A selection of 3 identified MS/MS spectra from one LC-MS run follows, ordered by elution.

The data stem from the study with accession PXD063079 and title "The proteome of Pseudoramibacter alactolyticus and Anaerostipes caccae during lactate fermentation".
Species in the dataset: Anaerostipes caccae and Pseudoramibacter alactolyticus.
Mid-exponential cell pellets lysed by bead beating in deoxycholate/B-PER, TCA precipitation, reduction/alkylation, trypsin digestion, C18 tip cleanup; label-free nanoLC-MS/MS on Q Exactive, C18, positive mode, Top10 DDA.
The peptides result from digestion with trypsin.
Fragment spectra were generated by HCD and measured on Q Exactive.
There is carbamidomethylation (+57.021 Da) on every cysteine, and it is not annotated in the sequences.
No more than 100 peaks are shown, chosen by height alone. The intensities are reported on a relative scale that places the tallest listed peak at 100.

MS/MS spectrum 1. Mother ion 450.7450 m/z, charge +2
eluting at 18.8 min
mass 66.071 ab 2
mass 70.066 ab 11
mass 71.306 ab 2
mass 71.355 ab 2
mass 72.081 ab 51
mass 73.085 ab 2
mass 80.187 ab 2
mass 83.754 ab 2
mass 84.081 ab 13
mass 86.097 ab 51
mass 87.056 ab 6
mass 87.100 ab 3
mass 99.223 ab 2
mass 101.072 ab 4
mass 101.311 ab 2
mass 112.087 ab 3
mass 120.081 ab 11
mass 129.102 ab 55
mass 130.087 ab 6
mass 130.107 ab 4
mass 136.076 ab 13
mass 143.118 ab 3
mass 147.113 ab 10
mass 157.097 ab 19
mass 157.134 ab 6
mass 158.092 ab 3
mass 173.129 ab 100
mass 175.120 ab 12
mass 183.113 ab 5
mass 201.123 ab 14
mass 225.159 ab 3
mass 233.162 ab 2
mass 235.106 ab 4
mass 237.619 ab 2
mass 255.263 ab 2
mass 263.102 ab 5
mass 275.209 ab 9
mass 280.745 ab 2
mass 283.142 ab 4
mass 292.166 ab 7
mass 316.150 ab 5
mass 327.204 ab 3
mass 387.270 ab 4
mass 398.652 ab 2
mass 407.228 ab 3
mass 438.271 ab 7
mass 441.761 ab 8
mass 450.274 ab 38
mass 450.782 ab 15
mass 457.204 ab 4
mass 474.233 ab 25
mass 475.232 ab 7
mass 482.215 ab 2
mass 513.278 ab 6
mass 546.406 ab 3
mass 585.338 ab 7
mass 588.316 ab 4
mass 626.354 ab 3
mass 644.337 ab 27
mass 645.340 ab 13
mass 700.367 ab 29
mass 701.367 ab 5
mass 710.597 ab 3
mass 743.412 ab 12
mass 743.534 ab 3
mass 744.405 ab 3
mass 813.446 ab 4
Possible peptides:
* SLDFYKK (prob. 99%)
Annotated peaks:
ion	m/z
a2	173.129
y1-H2O	129.102
imm L/I	86.097
y5	700.367
b2	201.123
imm K-NH3	84.081
imm Y	136.076
imm F	120.081
y1	147.113
y2	275.209
y3	438.271
YK internal	292.166
y4	585.338
y1-NH3	130.087
b3	316.150
b2-H2O	183.113
DF internal	263.102
y5 13C	701.367
DF-CO internal	235.106
y1-H2O 13C	130.107
y6	813.446
y6(2+)	407.228
imm L/I 13C	87.100

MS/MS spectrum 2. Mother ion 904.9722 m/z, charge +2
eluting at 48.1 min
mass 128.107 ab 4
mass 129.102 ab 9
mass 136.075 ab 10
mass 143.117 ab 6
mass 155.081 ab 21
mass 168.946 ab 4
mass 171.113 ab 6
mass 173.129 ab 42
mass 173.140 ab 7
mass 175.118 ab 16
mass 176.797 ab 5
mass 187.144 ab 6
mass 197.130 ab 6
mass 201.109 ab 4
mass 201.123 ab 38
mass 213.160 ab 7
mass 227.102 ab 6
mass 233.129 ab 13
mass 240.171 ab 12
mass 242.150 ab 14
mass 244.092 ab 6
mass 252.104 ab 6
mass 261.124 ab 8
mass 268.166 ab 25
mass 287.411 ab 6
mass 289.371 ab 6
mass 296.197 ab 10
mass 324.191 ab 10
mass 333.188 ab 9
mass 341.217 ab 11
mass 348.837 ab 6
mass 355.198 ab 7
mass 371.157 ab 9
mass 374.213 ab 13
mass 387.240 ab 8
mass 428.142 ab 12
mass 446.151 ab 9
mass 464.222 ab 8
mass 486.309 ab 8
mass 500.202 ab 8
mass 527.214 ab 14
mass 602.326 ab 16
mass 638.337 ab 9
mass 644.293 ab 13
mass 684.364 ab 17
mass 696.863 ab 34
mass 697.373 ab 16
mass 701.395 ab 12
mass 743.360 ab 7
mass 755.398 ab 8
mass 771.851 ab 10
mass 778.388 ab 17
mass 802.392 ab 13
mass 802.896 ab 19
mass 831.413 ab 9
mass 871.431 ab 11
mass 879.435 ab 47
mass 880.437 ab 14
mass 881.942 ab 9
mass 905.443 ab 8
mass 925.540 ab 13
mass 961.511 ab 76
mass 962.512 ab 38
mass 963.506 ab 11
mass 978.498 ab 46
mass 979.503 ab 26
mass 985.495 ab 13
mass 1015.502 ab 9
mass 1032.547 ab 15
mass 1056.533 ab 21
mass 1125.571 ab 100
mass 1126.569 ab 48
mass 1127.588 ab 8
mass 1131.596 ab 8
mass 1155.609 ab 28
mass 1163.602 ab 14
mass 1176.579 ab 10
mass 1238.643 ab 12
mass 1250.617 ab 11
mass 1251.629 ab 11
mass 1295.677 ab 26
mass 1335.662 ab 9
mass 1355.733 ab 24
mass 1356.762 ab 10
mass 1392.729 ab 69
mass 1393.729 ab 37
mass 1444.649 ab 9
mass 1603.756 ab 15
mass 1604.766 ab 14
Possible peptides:
* SITDPGIFVTTNVMGTR (prob. 90%)
Annotated peaks:
ion	m/z
y10	1125.571
y13	1392.729
y10 13C	1126.569
y8	879.435
y9	978.498
a2	173.129
b2	201.123
y13 13C	1393.729
y13(2+)	696.863
y12	1295.677
y9 13C	979.503
PGI internal	268.166
y7	778.388
b7	684.364
y1	175.118
y8 13C	880.437
y11	1238.643
TDPG internal	371.157
y3	333.188
b8	831.413
y4	464.222

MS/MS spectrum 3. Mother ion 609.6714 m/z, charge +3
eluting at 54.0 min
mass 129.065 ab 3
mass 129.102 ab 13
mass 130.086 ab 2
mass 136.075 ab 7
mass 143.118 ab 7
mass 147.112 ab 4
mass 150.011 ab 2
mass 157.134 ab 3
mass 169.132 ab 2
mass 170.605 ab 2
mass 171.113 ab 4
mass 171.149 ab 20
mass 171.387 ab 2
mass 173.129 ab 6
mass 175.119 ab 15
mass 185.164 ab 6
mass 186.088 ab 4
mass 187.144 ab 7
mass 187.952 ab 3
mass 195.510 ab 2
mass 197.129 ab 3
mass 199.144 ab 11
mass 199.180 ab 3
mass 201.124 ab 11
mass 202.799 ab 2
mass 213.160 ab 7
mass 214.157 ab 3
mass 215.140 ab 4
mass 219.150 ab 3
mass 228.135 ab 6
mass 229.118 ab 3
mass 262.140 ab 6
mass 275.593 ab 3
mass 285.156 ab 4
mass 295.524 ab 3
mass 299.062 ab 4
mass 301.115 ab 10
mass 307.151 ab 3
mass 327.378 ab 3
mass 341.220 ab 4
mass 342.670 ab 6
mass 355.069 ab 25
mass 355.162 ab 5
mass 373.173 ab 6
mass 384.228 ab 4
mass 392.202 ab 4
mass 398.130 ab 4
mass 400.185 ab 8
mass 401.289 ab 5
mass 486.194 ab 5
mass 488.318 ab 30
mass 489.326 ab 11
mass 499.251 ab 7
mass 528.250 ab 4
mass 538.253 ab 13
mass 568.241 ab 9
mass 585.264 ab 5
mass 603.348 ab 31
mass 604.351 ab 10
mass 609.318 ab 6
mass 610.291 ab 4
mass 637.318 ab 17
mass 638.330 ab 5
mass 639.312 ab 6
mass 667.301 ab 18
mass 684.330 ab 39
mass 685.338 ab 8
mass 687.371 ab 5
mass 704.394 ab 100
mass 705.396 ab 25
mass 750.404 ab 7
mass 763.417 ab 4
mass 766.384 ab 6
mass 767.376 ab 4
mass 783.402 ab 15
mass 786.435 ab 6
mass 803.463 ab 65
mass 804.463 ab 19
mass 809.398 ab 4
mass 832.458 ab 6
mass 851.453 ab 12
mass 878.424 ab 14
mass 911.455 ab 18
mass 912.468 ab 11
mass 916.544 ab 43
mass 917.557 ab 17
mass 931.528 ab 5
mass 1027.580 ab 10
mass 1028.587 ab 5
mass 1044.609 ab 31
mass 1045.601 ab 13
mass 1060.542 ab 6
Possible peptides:
* VVGQDNAVQLVTDSIIR (prob. 99%)
Annotated peaks:
ion	m/z
y6	704.394
y7	803.463
y8	916.544
b7	684.330
y5	603.348
y9	1044.609
y4	488.318
y6 13C	705.396
a2	171.149
y7 13C	804.463
b7-NH3	667.301
b9	911.455
b8	783.402
y1	175.119
VT internal	201.124
b2	199.144
y4 13C	489.326
GQD internal	301.115
y9-NH3	1027.580
y5 13C	604.351
VGQD internal	400.185
b7 13C	685.338
b5	499.251
LV internal	213.160
VQ internal	228.135
LV-CO internal	185.164
y14(2+)	786.435
VT-CO internal	173.129
b8-NH3	766.384
y6-NH3	687.371
y9-NH3 13C	1028.587
y3	401.289
GQ internal	186.088
VGQ internal	285.156
VQL internal	341.220
b4	384.228
Likely co-fragmented peptide: AVTKFESDVTIVFEDK (3+, m/z 609.99): y1 147.112, b2 171.113, y2 262.140, y4 538.253, y5 637.318, y6 750.404, y7 851.453, b8 878.424